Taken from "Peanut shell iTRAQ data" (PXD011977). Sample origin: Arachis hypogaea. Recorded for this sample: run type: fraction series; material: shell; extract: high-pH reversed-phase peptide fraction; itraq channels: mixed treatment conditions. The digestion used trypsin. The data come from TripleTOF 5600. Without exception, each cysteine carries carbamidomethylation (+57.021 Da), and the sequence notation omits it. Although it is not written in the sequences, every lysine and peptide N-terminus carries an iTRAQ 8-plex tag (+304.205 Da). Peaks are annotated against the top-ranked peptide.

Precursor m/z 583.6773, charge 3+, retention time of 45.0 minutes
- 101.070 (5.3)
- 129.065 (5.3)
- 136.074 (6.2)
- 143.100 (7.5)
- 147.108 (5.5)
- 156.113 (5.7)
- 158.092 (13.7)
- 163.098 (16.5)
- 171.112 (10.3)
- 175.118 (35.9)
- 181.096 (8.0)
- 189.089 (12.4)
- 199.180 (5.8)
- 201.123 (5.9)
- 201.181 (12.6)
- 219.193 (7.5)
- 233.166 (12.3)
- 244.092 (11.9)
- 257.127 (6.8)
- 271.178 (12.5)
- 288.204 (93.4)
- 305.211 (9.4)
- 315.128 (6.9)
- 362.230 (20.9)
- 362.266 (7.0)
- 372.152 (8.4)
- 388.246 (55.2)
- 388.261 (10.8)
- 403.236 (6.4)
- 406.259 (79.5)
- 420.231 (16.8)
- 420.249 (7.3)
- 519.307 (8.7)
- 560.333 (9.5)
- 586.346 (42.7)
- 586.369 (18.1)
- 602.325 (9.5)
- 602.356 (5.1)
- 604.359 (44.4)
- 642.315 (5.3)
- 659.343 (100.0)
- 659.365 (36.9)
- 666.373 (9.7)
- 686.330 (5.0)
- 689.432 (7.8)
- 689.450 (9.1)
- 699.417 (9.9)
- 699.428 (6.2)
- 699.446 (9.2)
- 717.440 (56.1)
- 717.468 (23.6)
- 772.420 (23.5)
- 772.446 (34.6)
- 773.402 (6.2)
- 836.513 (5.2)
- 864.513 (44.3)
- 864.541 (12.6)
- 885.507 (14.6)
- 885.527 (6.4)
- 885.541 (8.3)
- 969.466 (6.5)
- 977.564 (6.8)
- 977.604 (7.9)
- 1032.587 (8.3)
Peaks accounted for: {"659.343": "y6", "288.204": "y2", "406.259": "b1", "717.440": "b4", "604.359": "b3", "864.513": "b5", "586.346": "b3-H2O", "175.118": "y1", "772.420": "y7", "885.507": "y8", "158.092": "y1-NH3", "271.178": "y2-NH3", "244.092": "internal QD", "171.112": "internal LG", "602.325": "y5", "305.211": "whole tag", "689.450": "a4", "372.152": "internal GAQD", "1032.587": "y9", "977.604": "b6", "315.128": "internal AQD", "403.236": "y3", "699.428": "b4-H2O", "129.065": "internal GA", "642.315": "y6-NH3", "101.070": "imm(Q)", "836.513": "a5"}
Likeliest peptide: TPTLFLLGAQDLR [99%]
Modifications: only the fixed ones
Error: -2.2 ppm
Explained intensity: 60%
Protein match: acylaminoacyl-peptidase (Ahy_B02g060597, A0A445AJ02)
Position in protein: 706-718
Protein's organism: Arachis hypogaea
Neutral mass: 1748.010 Da